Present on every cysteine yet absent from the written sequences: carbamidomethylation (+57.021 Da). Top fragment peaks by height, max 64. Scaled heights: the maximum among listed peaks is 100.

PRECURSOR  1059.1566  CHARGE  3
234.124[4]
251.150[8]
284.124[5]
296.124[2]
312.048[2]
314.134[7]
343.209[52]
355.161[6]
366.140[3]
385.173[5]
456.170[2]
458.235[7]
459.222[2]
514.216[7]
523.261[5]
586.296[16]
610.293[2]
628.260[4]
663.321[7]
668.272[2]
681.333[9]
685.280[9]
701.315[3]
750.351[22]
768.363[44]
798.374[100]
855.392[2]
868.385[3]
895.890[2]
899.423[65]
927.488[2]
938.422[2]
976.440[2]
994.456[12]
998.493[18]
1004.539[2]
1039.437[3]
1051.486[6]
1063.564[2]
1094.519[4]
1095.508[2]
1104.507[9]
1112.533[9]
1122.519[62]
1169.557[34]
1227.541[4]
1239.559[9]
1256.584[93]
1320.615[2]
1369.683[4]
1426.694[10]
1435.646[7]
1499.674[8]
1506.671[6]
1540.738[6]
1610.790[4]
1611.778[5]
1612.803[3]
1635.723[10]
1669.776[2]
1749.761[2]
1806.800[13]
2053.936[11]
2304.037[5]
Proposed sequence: IHSANSASPEGAPTDAENGISGNVTPDQDPAR
Chance of being right: 99%
Chemical formula: C129H203N41O53 | Explained intensity: 91% | Cleavages seen: 24 of 31 | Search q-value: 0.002 | Taxon: Mus musculus | Observed mass: 3174.448 Da | Order not fixed by the main ion series: I1-H2, S3-N5, P9-E10, P13-T14, P30-R32
Fragment matches: b(2) 251.150 | int. PEG 284.124 | int. SPE-H2O 296.124 | int. SPE 314.134 | y(3) 343.209 | int. PEGA 355.161 | int. ASPE 385.173 | int. PDQD 456.170 | y(4) 458.235 | int. PTDAE 514.216 | b(5) 523.261 | y(5) 586.296 | b(6) 610.293 | int. PTDAEN 628.260 | b(7)-H2O 663.321 | b(7) 681.333 | y(6) 701.315 | b(8)-H2O 750.351 | b(8) 768.363 | y(7) 798.374 | y(8) 899.423 | b(10)-H2O 976.440 | b(10) 994.456 | y(9) 998.493 | b(11) 1051.486 | y(10)-H2O 1094.519 | y(10)-NH3 1095.508 | b(12)-H2O 1104.507 | y(10) 1112.533 | b(12) 1122.519 | y(11) 1169.557 | y(12)-NH3 1239.559 | y(12) 1256.584 | b(14) 1320.615 | y(13) 1369.683 | y(14) 1426.694 | b(15) 1435.646 | b(16) 1506.671 | y(15) 1540.738 | b(17) 1635.723 | y(16) 1669.776 | b(18) 1749.761 | b(19) 1806.800 | y(20) 2053.936

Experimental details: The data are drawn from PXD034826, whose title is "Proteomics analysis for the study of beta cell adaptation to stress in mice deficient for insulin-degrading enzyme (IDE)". The sample was obtained from Mus musculus. Islets (~100 per mouse) lysed in RIPA, ethanol-precipitated, reduced/alkylated (TCEP/CAA), trypsin digested; nanoLC on 50 cm C18 column, 180 min gradient, Q Exactive Plus, top-10 data-dependent HCD, triplicate injections. Sample details: strain: NOD; material: pancreatic islets. Digestion was done with trypsin. Where isotope peaks gave a fragment's charge, it was converted to its singly charged m/z.